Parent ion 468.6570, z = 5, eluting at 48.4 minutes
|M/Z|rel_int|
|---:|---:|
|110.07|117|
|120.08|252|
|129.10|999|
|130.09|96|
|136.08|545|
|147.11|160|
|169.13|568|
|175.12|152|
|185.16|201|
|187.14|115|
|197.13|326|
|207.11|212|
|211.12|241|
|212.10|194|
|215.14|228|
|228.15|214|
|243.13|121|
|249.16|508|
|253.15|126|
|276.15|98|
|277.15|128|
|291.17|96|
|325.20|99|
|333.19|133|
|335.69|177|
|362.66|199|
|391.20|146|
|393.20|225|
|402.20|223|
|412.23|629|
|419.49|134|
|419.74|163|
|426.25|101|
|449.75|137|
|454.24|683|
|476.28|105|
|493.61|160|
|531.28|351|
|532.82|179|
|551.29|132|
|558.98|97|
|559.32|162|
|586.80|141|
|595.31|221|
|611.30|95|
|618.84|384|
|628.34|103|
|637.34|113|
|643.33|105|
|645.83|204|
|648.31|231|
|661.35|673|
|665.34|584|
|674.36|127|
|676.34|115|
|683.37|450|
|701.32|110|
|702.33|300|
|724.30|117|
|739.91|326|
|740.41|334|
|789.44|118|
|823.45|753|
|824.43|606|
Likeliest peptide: ARPEPNPVIEGDLKPAK(cam)HGTR - 0.40; alternatively ARPEPNPVIEGDLKPAKH(cam)GTR - 0.30
Observed mass: 2338.249 Da
Assigned peaks for the leading candidate: 175.12 is y_1 | 333.19 is y_3 | 823.45 is y_7 | 412.23 is y_7++ | 476.28 is y_8++ | 532.82 is y_9++ | 618.84 is y_11++ | 683.37 is y_12++ | 739.91 is y_13++ | 493.61 is y_13+++ | 789.44 is y_14++ | 558.98 is y_15+++ | 228.15 is b_2 | 325.20 is b_3 | 454.24 is b_4 | 551.29 is b_5 | 276.15 is b_5++ | 665.34 is b_6 | 674.36 is y_12-H2O++ | 211.12 is b_2-NH3 | 648.31 is b_6-NH3 | 426.25 is a_4 | 637.34 is a_6 | 611.30 is internal-PVIEGD | 110.07 is immonium H | 559.32 is y_15+++ iso1 | 740.41 is y_13++ iso1

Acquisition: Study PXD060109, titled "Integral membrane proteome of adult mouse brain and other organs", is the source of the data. Derived from Mus musculus. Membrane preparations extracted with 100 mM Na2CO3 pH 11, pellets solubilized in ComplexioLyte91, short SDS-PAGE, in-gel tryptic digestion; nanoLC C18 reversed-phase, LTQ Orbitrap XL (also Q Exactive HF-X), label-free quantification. Sample details: genotype: wild type; material: heart; extract: integral membrane fraction (carbonate-extracted); time: adult. The digestion used trypsin.